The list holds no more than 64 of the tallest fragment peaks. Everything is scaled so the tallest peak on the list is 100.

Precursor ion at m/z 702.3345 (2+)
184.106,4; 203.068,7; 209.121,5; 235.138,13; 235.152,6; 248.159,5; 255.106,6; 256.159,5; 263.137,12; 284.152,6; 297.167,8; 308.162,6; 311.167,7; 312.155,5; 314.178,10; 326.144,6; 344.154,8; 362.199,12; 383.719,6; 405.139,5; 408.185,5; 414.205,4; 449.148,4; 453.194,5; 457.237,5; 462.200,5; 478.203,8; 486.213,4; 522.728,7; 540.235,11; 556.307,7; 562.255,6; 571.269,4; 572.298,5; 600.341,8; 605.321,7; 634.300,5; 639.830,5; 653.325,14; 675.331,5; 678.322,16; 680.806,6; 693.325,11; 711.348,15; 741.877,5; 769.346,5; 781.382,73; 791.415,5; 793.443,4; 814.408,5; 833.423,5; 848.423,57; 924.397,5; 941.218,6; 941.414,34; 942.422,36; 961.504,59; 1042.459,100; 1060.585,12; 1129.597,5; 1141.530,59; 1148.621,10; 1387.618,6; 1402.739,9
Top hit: YVVTC(+57.02)AGLYSDR (firm, 99%)
Molecular formula: C61H94N16O20S | Calculated monoisotopic mass: 1402.6551 Da | Precursor mass error: -0.5 ppm | Cleavages seen: 6 of 11 | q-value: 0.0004 | Residues the ladder does not order: Y1-V2, A6-G7, Y9-R12
Peak assignments: 263.137 = b2, 462.200 = y8-H2O²⁺, 540.235 = y4, 571.269 = y10²⁺, 653.325 = y5, 693.325 = p-H2O²⁺, 781.382 = y7, 941.414 = y8, 942.422 = y8 isotope, 1042.459 = y9, 1141.530 = y10

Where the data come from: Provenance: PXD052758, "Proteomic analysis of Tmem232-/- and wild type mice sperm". Biological source: Mus musculus. The sample: material: sperm from caudal epididymis; time: 8 weeks old; multiplexed genotypes: Tmem232 knockout and wild type. The digest was prepared with trypsin. The mass spectrometer was timsTOF Pro. The software merged each recognised isotope cluster into one peak at charge 1.